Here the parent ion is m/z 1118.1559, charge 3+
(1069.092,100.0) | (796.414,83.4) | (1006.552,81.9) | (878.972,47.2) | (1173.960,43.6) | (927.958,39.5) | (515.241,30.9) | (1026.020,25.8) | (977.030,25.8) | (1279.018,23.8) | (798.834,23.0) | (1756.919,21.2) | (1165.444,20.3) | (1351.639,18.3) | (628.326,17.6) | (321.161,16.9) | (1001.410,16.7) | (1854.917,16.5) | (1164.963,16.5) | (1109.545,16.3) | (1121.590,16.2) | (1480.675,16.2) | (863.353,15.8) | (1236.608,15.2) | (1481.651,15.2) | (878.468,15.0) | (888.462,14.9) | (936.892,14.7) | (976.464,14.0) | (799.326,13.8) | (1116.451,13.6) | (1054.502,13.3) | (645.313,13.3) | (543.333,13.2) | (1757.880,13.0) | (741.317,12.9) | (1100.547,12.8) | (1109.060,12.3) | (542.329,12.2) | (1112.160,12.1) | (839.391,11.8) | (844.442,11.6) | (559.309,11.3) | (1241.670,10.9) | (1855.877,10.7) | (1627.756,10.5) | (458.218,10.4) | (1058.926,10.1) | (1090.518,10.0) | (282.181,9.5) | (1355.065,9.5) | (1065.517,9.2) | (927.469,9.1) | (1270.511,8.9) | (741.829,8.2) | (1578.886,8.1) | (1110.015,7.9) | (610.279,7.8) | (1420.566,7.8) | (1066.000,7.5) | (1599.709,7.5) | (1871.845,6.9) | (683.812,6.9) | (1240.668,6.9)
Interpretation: GPPQQHGHHNEFDDEFEDDDPLPAIGHC[+71.0371]K
Chance of being right: 0.70
Peak identities:
| m/z | ion |
|---|---|
| 796.414 | y7 |
| 1006.552 | y9 |
| 1173.960 | b20^2+ |
| 515.241 | y4 |
| 1279.018 | b22^2+ |
| 798.834 | b14^2+ |
| 1165.444 | b20-17^2+ |
| 1351.639 | y12 |
| 628.326 | y5 |
| 321.161 | y2 |
| 1001.410 | b17^2+ |
| 1164.963 | b20-18^2+ |
| 1121.590 | y10 |
| 1480.675 | y13 |
| 863.353 | b15^2+ |
| 1236.608 | y11 |
| 1481.651 | b13 |
| 936.892 | b16^2+ |
| 976.464 | b9 |
| 1116.451 | b19^2+ |
| 645.313 | b6 |
| 741.317 | b13^2+ |
| 1112.160 | precursor-18^3+ |
| 839.391 | b8 |
| 1627.756 | y14 |
| 458.218 | y3 |
| 1058.926 | b18^2+ |
| 282.181 | internal LPA |
| 1270.511 | b22-17^2+ |
| 610.279 | b11^2+ |
| 1599.709 | y27^2+ |
| 1871.845 | y16 |
| 683.812 | b12^2+ |

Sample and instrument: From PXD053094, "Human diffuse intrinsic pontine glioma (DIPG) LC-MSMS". The sample was prepared from Homo sapiens. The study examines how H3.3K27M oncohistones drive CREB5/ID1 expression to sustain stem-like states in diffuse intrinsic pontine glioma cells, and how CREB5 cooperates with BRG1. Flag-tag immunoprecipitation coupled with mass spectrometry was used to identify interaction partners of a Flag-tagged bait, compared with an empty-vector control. Sample details: material: anti-Flag immunoprecipitate from whole-cell lysate; extract: Flag affinity pull-down, SDS-PAGE gel bands. Proteolysis was carried out with trypsin. Measured on Q Exactive HF (HCD).